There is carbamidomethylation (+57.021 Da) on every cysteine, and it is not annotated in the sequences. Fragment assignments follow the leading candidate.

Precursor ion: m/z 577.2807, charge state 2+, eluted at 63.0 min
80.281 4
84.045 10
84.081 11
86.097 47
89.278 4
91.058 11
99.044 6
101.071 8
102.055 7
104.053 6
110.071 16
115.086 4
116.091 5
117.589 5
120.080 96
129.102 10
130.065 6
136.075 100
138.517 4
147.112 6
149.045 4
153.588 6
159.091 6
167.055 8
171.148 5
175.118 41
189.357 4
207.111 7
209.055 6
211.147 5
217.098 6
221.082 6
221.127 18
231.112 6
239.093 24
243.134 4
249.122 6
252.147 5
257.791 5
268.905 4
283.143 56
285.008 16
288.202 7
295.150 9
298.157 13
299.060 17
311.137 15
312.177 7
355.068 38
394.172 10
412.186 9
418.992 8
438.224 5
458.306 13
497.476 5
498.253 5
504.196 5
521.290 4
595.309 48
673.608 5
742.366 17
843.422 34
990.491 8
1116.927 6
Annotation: y1 +R = 175.118, y2 +H = 312.177, y3 +W = 498.253, y4 +P = 595.309, y4++ = 298.157, y6 +TF = 843.422, y7 +F = 990.491, b2 +YF = 311.137, b3 +T = 412.186, y2-NH3 = 295.150, b3-H2O = 394.172, a2 = 283.143, internal-FT-CO = 221.127, internal-FT-H2O = 231.112, internal-FT = 249.122, immonium H = 110.071, immonium F = 120.080, immonium Y = 136.075, immonium W = 159.091
Top candidate: YFTFPWHR
Match probability: 99%
Not ruled out: none close
Elemental formula: C59H72N14O11 | Mass error: -3.2 ppm | Intensity explained: 56% | Source protein: Novel STAND NTPase 5 domain-containing protein (NITMOv2_0746, A0A0K2G995) | Residues whose order the peaks leave open: none

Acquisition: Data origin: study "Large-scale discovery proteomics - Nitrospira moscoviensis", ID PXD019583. The sample under study is from Nitrospira moscoviensis. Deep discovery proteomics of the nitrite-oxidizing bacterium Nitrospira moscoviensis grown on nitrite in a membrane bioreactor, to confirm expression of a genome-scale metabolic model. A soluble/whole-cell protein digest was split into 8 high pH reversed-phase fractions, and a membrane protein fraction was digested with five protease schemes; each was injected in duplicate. Conditions of this sample: run type: fraction series; strain: M-1; genome: NZ_CP011801.1; material: cells; medium: NOB mineral salts medium with nitrite; setting: membrane bioreactor, steady state; extract: soluble protein fraction, high pH reversed-phase fractionated; fraction: high pH fraction 8. enzyme=trypsin. The experiment used Q Exactive as its mass spectrometer.